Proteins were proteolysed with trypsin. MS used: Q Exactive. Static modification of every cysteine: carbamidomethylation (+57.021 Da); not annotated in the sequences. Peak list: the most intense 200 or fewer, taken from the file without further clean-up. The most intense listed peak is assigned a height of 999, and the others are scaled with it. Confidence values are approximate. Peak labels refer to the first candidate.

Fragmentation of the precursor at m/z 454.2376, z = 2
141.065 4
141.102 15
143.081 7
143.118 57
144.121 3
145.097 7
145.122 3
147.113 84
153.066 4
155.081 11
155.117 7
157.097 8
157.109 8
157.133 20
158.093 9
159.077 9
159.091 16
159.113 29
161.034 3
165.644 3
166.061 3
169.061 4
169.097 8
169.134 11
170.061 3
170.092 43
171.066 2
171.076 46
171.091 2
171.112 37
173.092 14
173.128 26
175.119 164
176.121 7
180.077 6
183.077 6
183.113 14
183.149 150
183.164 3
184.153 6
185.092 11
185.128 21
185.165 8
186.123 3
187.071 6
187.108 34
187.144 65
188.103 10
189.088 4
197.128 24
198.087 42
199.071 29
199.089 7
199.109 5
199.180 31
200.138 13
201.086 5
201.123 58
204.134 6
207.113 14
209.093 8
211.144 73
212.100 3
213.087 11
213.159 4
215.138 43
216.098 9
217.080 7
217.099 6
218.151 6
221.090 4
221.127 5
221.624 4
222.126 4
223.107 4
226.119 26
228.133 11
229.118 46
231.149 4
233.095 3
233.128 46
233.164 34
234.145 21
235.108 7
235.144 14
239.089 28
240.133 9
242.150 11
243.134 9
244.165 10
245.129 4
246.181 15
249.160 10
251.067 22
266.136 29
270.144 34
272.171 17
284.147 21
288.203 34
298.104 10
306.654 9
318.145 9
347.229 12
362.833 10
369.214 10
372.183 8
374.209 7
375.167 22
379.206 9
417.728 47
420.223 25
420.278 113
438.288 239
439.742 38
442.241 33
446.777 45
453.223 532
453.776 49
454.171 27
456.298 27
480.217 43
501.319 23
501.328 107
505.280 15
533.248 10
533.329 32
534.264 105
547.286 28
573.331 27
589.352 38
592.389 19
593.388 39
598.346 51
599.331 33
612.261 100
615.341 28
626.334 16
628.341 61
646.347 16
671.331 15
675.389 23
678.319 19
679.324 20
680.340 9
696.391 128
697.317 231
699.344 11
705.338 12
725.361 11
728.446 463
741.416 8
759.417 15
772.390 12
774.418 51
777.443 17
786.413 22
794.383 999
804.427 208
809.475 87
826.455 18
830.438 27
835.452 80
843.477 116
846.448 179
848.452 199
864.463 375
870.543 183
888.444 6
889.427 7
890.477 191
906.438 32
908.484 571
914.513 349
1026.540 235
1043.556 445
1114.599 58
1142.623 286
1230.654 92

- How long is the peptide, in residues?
  Its length is 7 residues.

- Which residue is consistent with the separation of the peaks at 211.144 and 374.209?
  The gap amounts to 163.065; the matching residue is tyrosine (Y) at residue mass 163.063.

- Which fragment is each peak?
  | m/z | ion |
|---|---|
| 147.113 | y1 |
| 159.091 | immonium W |
| 183.149 | a2 |
| 184.153 | a2 M+1 |
| 211.144 | b2 |
| 234.145 | y2 |
| 374.209 | b3 |
| 420.223 | y3 |
| 534.264 | y4 |
| 679.324 | y5-H2O |
| 794.383 | y6 |

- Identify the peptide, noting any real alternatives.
  LPYNWSK
Assignment confidence: 0.99
Competing matches: -

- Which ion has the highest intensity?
  m/z 794.383 is assigned as y6, that is, the last 6 residues (PYNWSK), charge 1+.